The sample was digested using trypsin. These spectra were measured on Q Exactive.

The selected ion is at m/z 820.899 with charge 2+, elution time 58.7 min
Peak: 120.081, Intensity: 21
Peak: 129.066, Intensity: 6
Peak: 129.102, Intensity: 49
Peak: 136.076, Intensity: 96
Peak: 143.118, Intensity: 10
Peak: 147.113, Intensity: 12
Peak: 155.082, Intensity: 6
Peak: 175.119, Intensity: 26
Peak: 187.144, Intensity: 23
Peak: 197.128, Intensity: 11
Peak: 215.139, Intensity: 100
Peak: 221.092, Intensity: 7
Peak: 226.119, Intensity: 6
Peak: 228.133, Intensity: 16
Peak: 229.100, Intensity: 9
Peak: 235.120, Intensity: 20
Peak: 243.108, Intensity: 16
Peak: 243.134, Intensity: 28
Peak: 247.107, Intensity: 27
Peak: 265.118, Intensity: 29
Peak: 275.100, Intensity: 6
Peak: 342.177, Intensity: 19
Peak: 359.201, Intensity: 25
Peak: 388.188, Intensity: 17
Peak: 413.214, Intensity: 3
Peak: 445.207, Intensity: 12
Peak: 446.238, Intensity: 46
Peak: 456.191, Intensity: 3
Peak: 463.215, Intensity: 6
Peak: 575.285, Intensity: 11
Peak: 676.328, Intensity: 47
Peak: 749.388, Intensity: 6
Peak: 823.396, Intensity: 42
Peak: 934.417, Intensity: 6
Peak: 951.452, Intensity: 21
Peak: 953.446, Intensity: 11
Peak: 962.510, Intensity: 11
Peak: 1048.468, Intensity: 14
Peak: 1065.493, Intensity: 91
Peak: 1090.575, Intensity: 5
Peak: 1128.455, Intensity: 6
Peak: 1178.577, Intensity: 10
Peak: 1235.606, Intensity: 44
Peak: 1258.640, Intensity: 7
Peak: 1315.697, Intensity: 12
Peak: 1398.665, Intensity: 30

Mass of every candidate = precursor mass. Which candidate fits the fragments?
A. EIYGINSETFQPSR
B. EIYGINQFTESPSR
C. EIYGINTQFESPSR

Select B (EIYGINQFTESPSR). Matched ions (b and y): 9 for A, 13 for B and 11 for C.

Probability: 99%
Annotated peaks: 215.139 (a2), 136.076 (imm Y), 1065.493 (y9), 676.328 (y6), 446.238 (y4), 1235.606 (y11), 823.396 (y7), 1398.665 (y12), 243.134 (b2), 175.119 (y1), 359.201 (y3), 951.452 (y8), 120.081 (imm F), 342.177 (y3-NH3), 388.188 (b3-H2O), 228.133 (int IN), 243.108 (int NQ), 1048.468 (y9-NH3), 445.207 (b4-H2O), 575.285 (y5), 1178.577 (y10), 221.092 (int YG), 463.215 (b4), 934.417 (y8-NH3), 413.214 (int GINQ)